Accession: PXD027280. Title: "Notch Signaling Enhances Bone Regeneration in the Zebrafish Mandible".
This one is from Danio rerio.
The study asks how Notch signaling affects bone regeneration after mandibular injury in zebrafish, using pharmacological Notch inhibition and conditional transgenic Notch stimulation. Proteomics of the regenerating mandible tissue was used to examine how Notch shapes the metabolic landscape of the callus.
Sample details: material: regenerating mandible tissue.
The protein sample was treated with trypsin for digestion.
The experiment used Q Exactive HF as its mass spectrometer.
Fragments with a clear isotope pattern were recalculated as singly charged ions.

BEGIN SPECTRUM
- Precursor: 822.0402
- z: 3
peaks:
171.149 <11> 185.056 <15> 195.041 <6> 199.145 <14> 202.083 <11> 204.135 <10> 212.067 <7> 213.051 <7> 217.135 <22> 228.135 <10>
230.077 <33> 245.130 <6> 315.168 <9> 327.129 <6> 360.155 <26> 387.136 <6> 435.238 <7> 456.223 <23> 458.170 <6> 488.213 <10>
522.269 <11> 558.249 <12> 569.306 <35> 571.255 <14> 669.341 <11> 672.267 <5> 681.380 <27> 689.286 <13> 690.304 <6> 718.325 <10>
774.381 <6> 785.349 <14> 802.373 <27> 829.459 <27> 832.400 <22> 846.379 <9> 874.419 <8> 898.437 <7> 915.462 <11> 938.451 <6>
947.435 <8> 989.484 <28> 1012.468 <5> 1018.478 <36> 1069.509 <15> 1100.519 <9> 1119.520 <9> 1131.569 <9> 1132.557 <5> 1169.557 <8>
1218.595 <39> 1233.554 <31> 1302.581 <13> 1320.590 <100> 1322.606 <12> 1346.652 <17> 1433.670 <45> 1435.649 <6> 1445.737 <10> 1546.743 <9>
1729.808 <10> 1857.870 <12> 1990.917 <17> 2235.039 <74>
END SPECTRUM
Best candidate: DNPFDQSNLLSDEC[Carbamidomethyl]FILDHGK, 99%
PTMs: carbamidomethylation on C14 | Mass error: -1.0 ppm | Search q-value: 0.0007 | Protein match: Macrophage-capping protein (scin, Q1LYK7) | Residues the ladder does not order: D1-N2, S7-N8, D12-E13, F15-I16, D18-H19, G20-K21
Explained peaks:
a_2	202.083
y_2	204.135
b_2-H2O	212.067
b_2-NH3	213.051
internal PF-CO	217.135
internal NL	228.135
b_2	230.077
internal PF	245.130
internal SNL	315.168
b_3	327.129
internal PFD	360.155
y_4	456.223
internal PFDQ	488.213
y_5	569.306
internal PFDQSN	689.286
y_7	829.459
y_15++	874.419
y_16++	938.451
y_8	989.484
y_18++	1069.509
y_9-H2O	1100.519
y_10	1233.554
y_11-H2O	1302.581
y_11	1320.590
y_12	1433.670
y_13	1546.743
y_15-H2O	1729.808
y_16-H2O	1857.870
y_17	1990.917
y_19	2235.039